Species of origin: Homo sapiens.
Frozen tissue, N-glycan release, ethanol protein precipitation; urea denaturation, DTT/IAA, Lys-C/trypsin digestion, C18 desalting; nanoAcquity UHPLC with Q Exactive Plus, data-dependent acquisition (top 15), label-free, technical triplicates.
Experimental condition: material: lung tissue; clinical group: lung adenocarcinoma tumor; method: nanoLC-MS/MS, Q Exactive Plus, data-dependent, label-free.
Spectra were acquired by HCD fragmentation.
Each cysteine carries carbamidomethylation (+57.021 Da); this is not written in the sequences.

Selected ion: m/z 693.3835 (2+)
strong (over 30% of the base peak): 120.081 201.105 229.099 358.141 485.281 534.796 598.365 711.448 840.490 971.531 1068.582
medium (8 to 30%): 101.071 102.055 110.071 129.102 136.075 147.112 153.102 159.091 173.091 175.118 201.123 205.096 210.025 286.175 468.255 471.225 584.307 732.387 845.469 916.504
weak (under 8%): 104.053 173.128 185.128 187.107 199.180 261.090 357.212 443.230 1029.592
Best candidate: FGIPMEILPNVR (near certain)
Modifications: none
Elemental formula: C64H104N16O16S
Monoisotopic mass: 1384.7537 Da
Backbone bonds with an ion: 8 of 11
From protein: Glycerol kinase (GK, P32189)
Location: 223-234
Measured neutral mass: 1384.752 Da
Assignments: 175.118 is y1 +R, 485.281 is y4 +PNV, 598.365 is y5 +L, 711.448 is y6 +I, 840.490 is y7 +E, 971.531 is y8 +M, 1068.582 is y9 +P, 534.796 is y9++, 205.096 is b2 +FG, 468.255 is y4-NH3, 201.105 is int PM-CO, 229.099 is int PM, 261.090 is int ME, 358.141 is int PME, 471.225 is int IPME, 584.307 is int PMEIL, 102.055 is immonium E, 104.053 is immonium M, 120.081 is immonium F